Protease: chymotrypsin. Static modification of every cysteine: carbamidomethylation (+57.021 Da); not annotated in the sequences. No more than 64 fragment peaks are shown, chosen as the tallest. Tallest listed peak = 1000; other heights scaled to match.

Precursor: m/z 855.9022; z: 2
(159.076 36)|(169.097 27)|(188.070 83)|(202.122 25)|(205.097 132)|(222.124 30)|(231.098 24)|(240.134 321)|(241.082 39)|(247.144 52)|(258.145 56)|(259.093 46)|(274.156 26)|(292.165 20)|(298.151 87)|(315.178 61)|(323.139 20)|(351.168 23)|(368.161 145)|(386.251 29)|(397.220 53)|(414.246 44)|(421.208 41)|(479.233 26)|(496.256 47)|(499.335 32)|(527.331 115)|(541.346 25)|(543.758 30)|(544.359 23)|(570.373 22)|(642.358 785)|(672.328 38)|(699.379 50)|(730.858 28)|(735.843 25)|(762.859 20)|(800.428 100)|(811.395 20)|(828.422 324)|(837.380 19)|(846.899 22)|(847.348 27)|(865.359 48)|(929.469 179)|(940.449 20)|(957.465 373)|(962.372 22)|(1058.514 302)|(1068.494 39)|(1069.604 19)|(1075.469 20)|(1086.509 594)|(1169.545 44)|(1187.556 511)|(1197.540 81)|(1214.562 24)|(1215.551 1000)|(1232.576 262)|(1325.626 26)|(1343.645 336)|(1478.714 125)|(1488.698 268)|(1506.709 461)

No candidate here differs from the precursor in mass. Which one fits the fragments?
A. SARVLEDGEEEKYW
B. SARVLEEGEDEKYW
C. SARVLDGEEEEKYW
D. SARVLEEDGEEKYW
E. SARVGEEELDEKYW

Best fit: C
Matching the b and y ions to the spectrum gives 16 for A, 13 for B, 18 for C, 15 for D and 12 for E.

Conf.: 99%
Assigned peaks:
1215.55 → b11+
642.36 → b6+
1086.51 → b10+
1187.56 → a11+
1506.71 → b13+
957.47 → b9+
1343.65 → b12+
828.42 → b8+
240.13 → internal EK-H2O
1058.51 → a10+
1488.70 → b13-H2O+
929.47 → a9+
368.16 → y2+
205.10 → y1+
1478.71 → a13+
527.33 → b5+
800.43 → a8+
298.15 → b3-NH3+
1197.54 → b11-H2O+
315.18 → b3+
258.15 → internal EK
397.22 → b4-NH3+
699.38 → b7+
496.26 → y3+
259.09 → internal EE
414.25 → b4+
421.21 → internal EKY
241.08 → internal EE-H2O
1068.49 → b10-H2O+
672.33 → b12++
159.08 → b2+
499.34 → a5+
543.76 → b10++
386.25 → a4+
1325.63 → b12-H2O+
479.23 → b9++
231.10 → internal EE-CO
846.90 → prec-H2O++
811.40 → b8-NH3+
292.17 → internal KY